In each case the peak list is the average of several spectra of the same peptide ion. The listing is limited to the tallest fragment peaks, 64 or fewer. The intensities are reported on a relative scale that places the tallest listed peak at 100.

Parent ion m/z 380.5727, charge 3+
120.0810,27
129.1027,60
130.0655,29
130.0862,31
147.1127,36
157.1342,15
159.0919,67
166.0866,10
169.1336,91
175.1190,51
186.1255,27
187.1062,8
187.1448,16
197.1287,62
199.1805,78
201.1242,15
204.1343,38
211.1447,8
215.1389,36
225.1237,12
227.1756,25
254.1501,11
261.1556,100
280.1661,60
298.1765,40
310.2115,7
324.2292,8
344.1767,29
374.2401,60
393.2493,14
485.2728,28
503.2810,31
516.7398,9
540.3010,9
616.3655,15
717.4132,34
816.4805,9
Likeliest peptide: IIPVTLELGGK
ID confidence: 99%
Modifications: none | Molecular formula: C53H94N12O15 | Calculated monoisotopic mass: 1138.6962 Da | Share of listed intensity explained: 80% | Bond coverage: 9 of 10 | From protein: Aldehyde dehydrogenase B (aldB, P37685) | Protein's organism: Escherichia coli
Peak identities:
129.1027 y1-H2O
130.0862 y1-NH3
147.1127 y1
169.1336 int PV-CO
186.1255 y2-H2O
187.1062 y2-NH3
187.1448 int TL-CO
197.1287 int PV
199.1805 a2
201.1242 int VT
204.1343 y2
211.1447 int IP
215.1389 int TL
227.1756 b2
261.1556 y3
280.1661 int PVT-H2O
298.1765 int PVT
310.2115 int IPV
324.2292 b3
344.1767 int TLE
374.2401 y4
485.2728 y5-H2O
503.2810 y5
540.3010 int PVTLE
616.3655 y6
717.4132 y7
816.4805 y8

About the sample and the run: The sample was obtained from Escherichia coli. MS/MS fragmentation: HCD.